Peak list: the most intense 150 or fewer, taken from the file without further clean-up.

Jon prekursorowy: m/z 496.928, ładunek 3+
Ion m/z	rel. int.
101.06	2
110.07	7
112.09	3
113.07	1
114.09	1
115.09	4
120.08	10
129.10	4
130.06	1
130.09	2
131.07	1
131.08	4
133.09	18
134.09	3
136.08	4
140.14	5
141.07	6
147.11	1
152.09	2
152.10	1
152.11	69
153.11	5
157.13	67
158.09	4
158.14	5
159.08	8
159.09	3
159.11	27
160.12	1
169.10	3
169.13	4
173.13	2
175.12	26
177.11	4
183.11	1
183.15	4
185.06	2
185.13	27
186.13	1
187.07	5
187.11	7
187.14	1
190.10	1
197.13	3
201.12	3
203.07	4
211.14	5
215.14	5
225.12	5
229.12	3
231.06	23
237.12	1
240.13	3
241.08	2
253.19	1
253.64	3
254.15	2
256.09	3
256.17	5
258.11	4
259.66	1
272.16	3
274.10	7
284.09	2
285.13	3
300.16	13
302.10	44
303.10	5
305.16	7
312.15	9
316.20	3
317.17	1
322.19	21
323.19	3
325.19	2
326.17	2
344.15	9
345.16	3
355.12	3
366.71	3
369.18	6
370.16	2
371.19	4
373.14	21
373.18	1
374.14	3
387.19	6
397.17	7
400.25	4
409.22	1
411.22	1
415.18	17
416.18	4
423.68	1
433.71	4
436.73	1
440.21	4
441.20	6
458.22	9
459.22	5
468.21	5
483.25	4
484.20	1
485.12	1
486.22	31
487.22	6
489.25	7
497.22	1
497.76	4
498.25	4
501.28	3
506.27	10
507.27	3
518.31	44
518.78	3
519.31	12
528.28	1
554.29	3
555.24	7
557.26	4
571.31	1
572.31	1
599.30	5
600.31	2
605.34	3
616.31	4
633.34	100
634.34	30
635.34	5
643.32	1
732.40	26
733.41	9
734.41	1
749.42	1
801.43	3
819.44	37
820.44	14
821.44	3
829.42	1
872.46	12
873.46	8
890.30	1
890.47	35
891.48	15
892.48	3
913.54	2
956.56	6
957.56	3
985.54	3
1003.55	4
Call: ALDDAIASVDK[Crotonyl]FR (prob. 0.99)
Modified residues: crotonylation on K11
Molecular formula: C66H105N17O22
Explained intensity: 71%
From protein: Flagellin (fliC, P04949)
Protein positions: 413-425
Neutral mass: 1487.762 Da
Stretches of unproven order: A1-L2
Fragment ions:
m/z 175.12: y1
m/z 322.19: y2
m/z 518.31: y3
m/z 259.66: y3 2+
m/z 633.34: y4
m/z 317.17: y4 2+
m/z 732.40: y5
m/z 366.71: y5 2+
m/z 819.44: y6
m/z 890.47: y7
m/z 1003.55: y8
m/z 185.13: b2
m/z 300.16: b3
m/z 415.18: b4
m/z 486.22: b5
m/z 599.30: b6
m/z 158.09: y1-NH3
m/z 305.16: y2-NH3
m/z 501.28: y3-NH3
m/z 616.31: y4-NH3
m/z 801.43: y6-H2O
m/z 872.46: y7-H2O
m/z 436.73: y7-H2O 2+
m/z 985.54: y8-H2O
m/z 397.17: b4-H2O
m/z 468.21: b5-H2O
m/z 157.13: a2
m/z 272.16: a3
m/z 387.19: a4
m/z 458.22: a5
m/z 571.31: a6
m/z 131.08: int AS-CO
m/z 141.07: int AS-H2O
m/z 159.08: int AS
m/z 159.11: int SV-CO
m/z 169.10: int SV-H2O
m/z 187.07: int DA
m/z 187.11: int SV
m/z 201.12: int LD-CO
m/z 203.07: int DD-CO
m/z 229.12: int LD
m/z 231.06: int DD
m/z 256.17: int AIA
m/z 302.10: int DDA
m/z 312.15: int DK[Crotonyl]
m/z 344.15: int LDD
m/z 371.19: int DAIA
m/z 411.22: int VDK[Crotonyl]
m/z 459.22: int DK[Crotonyl]F
m/z 498.25: int SVDK[Crotonyl]
m/z 112.09: immonium R-NH3
m/z 120.08: immonium F
m/z 158.14: a2 isotope
m/z 160.12: int SV-CO isotope
m/z 186.13: b2 isotope
m/z 303.10: int DDA isotope
m/z 323.19: y2 isotope
m/z 416.18: b4 isotope
m/z 487.22: b5 isotope
m/z 519.31: y3 isotope
m/z 600.31: b6 isotope
m/z 634.34: y4 isotope
m/z 635.34: y4 2nd isotope
m/z 733.41: y5 isotope
m/z 734.41: y5 2nd isotope
m/z 820.44: y6 isotope
m/z 821.44: y6 2nd isotope
m/z 873.46: y7-H2O isotope
m/z 891.48: y7 isotope
m/z 892.48: y7 2nd isotope

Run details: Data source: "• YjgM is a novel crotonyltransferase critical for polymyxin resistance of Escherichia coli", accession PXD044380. Sample origin: Escherichia coli. The sample: material: whole-cell protein; genotype: wild type; extract: crotonyl-lysine peptide enrichment. Proteolysis: trypsin. Instrument = Q Exactive; fragmentation = HCD.